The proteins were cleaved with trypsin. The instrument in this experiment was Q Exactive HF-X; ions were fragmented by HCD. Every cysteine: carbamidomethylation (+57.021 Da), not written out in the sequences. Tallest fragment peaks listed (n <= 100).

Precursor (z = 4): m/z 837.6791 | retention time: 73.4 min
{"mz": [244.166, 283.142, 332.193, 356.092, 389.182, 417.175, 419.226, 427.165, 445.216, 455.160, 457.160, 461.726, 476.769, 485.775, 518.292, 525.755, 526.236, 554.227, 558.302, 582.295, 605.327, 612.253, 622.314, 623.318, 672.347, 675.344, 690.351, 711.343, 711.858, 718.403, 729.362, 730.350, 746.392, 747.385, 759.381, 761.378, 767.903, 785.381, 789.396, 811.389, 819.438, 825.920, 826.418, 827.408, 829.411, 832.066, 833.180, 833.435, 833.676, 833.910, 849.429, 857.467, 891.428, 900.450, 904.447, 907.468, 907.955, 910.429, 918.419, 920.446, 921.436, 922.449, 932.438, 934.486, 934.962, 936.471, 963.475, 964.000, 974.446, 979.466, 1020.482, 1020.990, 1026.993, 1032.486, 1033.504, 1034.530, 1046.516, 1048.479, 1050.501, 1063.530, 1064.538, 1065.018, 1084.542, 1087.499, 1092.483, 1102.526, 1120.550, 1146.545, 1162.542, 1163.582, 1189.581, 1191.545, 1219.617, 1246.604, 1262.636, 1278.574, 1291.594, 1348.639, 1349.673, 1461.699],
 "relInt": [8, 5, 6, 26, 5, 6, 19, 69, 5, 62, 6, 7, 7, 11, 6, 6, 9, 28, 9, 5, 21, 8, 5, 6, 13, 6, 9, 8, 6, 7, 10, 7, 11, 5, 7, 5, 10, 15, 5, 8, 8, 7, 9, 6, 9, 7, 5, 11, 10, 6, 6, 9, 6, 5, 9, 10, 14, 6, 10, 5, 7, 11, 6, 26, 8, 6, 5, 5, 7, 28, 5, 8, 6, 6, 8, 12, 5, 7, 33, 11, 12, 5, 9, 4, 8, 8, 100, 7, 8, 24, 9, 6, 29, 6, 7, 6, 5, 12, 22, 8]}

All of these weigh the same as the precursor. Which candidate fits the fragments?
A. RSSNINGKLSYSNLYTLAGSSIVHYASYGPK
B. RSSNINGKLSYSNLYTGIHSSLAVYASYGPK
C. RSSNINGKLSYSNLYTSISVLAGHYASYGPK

C
The b and y ions that match come to 18 for A, 17 for B and 26 for C.

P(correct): 99%
Identified fragments: [(244.166, "y2"), (445.216, "b4"), (461.726, "y8^2"), (476.769, "b9-H2O^2"), (485.775, "b9^2"), (525.755, "y10^2"), (558.302, "b5"), (582.295, "y11^2"), (622.314, "y6"), (623.318, "y12-NH3^2"), (672.347, "b6"), (675.344, "y13^2"), (711.343, "b7-H2O"), (729.362, "b7"), (759.381, "b14-NH3^2"), (767.903, "b14^2"), (785.381, "y7"), (825.920, "y16^2"), (826.418, "y16^2 isotope"), (833.180, "precursor-H2O^4"), (833.435, "precursor-NH3^4"), (849.429, "b15^2"), (857.467, "b8"), (891.428, "b16-NH3^2"), (904.447, "y8-H2O"), (907.468, "y17^2"), (922.449, "y8"), (934.486, "b17-H2O^2"), (934.962, "b17-NH3^2"), (964.000, "y18^2"), (979.466, "y9"), (1032.486, "y10-H2O"), (1034.530, "b19-H2O^2"), (1050.501, "y10"), (1064.538, "y20^2"), (1084.542, "b20-NH3^2"), (1146.545, "y11-NH3"), (1163.582, "y11"), (1189.581, "y22^2"), (1262.636, "y12"), (1349.673, "y13")]